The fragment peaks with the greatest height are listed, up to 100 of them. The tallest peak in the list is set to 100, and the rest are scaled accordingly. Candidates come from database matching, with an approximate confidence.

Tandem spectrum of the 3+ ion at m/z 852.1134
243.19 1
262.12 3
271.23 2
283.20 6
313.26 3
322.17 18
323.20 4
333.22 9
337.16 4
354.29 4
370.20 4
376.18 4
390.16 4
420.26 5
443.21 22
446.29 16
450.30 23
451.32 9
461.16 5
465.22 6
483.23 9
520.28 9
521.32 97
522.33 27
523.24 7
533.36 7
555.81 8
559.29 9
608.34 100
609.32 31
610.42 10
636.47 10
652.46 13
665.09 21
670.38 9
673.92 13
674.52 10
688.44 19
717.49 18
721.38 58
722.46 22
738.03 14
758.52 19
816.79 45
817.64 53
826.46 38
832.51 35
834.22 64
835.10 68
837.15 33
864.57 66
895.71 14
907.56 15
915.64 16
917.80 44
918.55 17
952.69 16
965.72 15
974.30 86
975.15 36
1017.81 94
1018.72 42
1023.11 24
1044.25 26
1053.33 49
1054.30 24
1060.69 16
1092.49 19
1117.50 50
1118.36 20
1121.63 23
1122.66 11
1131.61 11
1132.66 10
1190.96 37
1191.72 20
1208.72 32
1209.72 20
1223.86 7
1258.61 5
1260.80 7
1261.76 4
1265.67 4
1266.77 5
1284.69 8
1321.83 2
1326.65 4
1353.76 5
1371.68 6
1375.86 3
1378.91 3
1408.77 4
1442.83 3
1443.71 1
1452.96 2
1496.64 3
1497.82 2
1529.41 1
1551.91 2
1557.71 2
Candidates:
1. (+57.02)-GEHISAIVPGQSISGTLELSAQFR, toss-up
2. GEH(+57.02)ISAIVPGQSISGTLELSAQFR, long shot
3. GE(+57.02)HISAIVPGQSISGTLELSAQFR, long shot
These differ only in where the modification sits.
Measured neutral mass: 2553.318 Da
Matched peaks for the leading candidate:
ion	m/z
y2 +FR	322.17
y3 +Q	450.30
y4 +A	521.32
y5 +S	608.34
y6 +L	721.38
y10	1121.63
y11 +S	1208.72
y12 +I	1321.83
y13 +S	1408.77
y17++	895.71
b8	864.57
b13++	673.92
b14++ +S	717.49
b18++	917.80
b19++ +L	974.30
b20++ +S	1017.81
b21++ +A	1053.33
b22++ +Q	1117.50
b23++ +F	1190.96
y7-H2O	832.51
b13-H2O++	665.09
b21-H2O++	1044.25
b6 or y12-H2O++	652.46
y3 M+1	451.32
y4 M+1	522.33
y5 M+1	609.32
y6 M+1	722.46
y10 M+1	1122.66
y11 M+1	1209.72

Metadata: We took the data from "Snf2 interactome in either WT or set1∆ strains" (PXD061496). The origin of the sample is Saccharomyces cerevisiae. Sample details: material: Snf2-GFP affinity purification; extract: GFP nanobody pull-down, in-gel trypsin digest. Proteins were cut into peptides with trypsin. Tandem mass spectra were obtained on Orbitrap Fusion. Fragment masses are of low resolution, good to about 0.5 m/z.